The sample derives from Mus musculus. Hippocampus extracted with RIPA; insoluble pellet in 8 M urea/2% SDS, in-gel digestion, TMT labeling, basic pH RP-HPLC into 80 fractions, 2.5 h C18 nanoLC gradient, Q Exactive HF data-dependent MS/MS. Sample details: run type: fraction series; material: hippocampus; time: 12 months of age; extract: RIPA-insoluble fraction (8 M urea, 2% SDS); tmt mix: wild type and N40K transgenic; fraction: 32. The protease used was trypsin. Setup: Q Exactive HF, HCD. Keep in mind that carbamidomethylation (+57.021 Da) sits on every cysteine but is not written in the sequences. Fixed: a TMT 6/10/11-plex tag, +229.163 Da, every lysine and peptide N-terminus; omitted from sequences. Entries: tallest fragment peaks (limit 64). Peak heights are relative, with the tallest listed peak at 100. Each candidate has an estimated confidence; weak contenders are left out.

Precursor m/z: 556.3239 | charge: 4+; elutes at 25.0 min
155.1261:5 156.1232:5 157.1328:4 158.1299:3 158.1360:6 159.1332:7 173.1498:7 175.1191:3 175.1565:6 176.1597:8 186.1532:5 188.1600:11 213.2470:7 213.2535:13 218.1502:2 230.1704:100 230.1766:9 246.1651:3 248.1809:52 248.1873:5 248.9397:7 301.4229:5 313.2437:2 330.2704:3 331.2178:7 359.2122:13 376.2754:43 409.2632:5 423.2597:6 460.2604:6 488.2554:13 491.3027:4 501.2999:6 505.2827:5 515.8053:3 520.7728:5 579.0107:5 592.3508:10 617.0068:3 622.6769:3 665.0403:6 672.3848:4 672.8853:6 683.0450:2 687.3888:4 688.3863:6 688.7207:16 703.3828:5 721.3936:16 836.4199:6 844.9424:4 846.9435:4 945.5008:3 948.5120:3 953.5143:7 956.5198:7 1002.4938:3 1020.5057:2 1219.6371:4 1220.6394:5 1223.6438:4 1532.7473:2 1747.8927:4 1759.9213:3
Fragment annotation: 230.1704 [cleaved tag]; 376.2754 [y1]; 721.3936 [y4]; 488.2554 [b2]; 359.2122 [b1]; 592.3508 [y3]; 331.2178 [a1]; 836.4199 [y5]; 460.2604 [a2]; 423.2597 [b3++]; 501.2999 [b7+++]; 703.3828 [y4-H2O]; 579.0107 [y9+++]; 491.3027 [y2]
Candidates, best first:
#1 EEKPSKDETDK	99%
Molecular formula: C85[13C]16H168N18[15N]4O32
Calculated monoisotopic mass: 2221.2613 Da
Precursor mass error: +2.3 ppm
Cleavages seen: 8 of 10
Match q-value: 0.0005
Protein match: R3H domain containing 1 (R3hdm1, E9Q9Q2)
Measured neutral mass: 2221.266 Da
Order not fixed by the main ion series: P4-K6